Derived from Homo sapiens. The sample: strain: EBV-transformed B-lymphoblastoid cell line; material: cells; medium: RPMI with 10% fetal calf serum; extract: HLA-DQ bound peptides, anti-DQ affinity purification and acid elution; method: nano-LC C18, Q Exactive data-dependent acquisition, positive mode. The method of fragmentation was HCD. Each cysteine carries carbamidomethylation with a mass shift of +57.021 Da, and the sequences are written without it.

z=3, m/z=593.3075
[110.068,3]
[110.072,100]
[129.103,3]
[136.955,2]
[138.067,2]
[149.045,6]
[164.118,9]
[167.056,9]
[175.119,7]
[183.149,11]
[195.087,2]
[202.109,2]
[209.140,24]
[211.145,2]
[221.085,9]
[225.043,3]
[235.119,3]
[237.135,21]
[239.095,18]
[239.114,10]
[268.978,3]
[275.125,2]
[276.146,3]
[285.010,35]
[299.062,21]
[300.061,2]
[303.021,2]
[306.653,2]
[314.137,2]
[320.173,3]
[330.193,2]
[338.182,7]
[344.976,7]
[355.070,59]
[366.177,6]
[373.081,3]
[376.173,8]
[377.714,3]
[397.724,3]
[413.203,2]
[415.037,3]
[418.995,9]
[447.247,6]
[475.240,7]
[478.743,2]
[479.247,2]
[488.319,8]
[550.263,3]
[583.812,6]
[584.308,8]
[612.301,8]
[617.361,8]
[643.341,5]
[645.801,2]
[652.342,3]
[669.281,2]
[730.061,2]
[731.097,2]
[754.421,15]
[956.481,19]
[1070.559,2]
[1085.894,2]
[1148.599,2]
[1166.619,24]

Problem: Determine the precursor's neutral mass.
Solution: 1776.901 Da, i.e. (m/z − 1.00728) × 3.

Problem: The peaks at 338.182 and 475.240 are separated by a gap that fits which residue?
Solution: The residue mass of histidine (H) is 137.059, which matches the gap of 137.058.

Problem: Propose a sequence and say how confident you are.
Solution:
  HVTHHPISDHEVTLR | secure

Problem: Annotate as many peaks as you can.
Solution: 110.072 (imm(H)), 1166.619 (y10), 209.140 (a2), 237.135 (b2), 956.481 (y8), 754.421 (y6), 183.149 (int(PI-CO)), 239.114 (int(TH)), 617.361 (y5), 584.308 (a5), 488.319 (y4), 612.301 (b5), 376.173 (int(THH)), 175.119 (y1), 475.240 (b4), 338.182 (b3), 447.247 (a4), 366.177 (int(HEV)), 583.812 (y10 2+), 643.341 (y11-H2O 2+), 377.714 (y6 2+), 110.068 (b2-H2O 2+), 550.263 (int(PISDH)), 235.119 (int(HP)), 652.342 (y11 2+), 320.173 (b3-H2O), 275.125 (int(HH)), 306.653 (b5 2+), 479.247 (y8 2+ isotope), 645.801 (b11 2+), 478.743 (y8 2+), 211.145 (int(PI)), 413.203 (int(PISD)), 1148.599 (y10-H2O)

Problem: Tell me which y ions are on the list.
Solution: y1, y4, y5, y6, y8, y10 and y11.

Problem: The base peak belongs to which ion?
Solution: The ion at m/z 110.072 is imm(H), corresponding to the immonium ion of histidine.